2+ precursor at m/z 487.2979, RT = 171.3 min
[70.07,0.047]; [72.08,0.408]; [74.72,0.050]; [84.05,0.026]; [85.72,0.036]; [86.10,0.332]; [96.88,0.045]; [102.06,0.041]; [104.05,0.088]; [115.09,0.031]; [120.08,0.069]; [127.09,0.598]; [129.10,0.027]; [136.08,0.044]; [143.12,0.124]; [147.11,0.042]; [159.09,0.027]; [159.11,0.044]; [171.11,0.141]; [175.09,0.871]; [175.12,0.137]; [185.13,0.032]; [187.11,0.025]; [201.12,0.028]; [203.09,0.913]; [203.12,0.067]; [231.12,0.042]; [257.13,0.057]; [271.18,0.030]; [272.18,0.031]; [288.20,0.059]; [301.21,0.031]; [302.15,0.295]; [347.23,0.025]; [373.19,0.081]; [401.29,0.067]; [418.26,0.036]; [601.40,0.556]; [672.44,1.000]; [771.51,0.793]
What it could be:
* AMVALSLLR (99%)
Molecular formula: C43H80N12O11S; Mass error: +2.3 ppm; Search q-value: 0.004; Observed mass: 972.581 Da; Specificity: one end was not made by the enzyme
Fragment matches:
72.08,Imm-V
86.10,Imm-L/I
104.05,Imm-M
143.12,int(VA-CO)
171.11,int(VA)
175.09,a2
175.12,y1
185.13,int(AL)
201.12,int(LS)
203.09,b2
203.12,int(MV-CO)
231.12,int(MV)
271.18,y2-NH3
288.20,y2
301.21,y5++
302.15,b3
373.19,b4
401.29,y3
601.40,y5
672.44,y6
771.51,y7

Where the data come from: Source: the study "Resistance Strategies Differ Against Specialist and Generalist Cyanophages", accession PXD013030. Sample conditions: organism: Synechococcus; treatment: cyanophage infection. Protein digestion was performed with trypsin. Which instrument and fragmentation? Q Exactive and HCD.